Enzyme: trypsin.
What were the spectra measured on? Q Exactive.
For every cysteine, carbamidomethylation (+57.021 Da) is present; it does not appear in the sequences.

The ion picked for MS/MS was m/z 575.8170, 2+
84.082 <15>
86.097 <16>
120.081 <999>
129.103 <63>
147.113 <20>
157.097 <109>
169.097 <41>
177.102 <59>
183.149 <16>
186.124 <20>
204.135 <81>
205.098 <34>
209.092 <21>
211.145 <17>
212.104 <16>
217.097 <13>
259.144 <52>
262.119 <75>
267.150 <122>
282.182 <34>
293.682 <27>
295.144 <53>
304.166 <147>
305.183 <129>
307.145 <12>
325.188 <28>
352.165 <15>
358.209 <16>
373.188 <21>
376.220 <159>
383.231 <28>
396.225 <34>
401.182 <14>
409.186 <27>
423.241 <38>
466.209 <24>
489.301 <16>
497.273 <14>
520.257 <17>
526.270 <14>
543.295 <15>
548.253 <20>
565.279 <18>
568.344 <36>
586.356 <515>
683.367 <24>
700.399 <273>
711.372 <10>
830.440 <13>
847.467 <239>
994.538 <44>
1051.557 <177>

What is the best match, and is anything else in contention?
VGFFNPIATGK
Conf.: very high, 99%

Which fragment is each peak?
imm K-NH3: 84.082
imm L/I: 86.097
imm F: 120.081
a_2: 129.103
y_1: 147.113
b_2: 157.097
internal-GF-CO: 177.102
internal-PI-CO: 183.149
y_2-H2O: 186.124
y_2: 204.135
internal-GF: 205.098
internal-PI: 211.145
internal-NP: 212.104
internal-FN: 262.119
internal-FF-CO: 267.150
internal-PIA: 282.182
y_6(2+): 293.682
internal-FF: 295.144
b_3: 304.166
y_3: 305.183
internal-NPI: 325.188
internal-GFF: 352.165
y_4-H2O: 358.209
y_4: 376.220
internal-PIAT: 383.231
internal-NPIA: 396.225
internal-FFN: 409.186
internal-GFFN: 466.209
y_5: 489.301
b_5-NH3: 548.253
b_5: 565.279
y_6-H2O: 568.344
y_6: 586.356
y_7-NH3: 683.367
y_7: 700.399
y_8-NH3: 830.440
y_8: 847.467
y_9: 994.538
y_10: 1051.557

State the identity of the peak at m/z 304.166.
m/z 304.166 = b_3; the first 3 residues (VGF), charge 1+.

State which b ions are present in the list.
b2, b3 and b5.

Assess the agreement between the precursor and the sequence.
The m/z calculates to 575.8164, so the error is +1.0 ppm.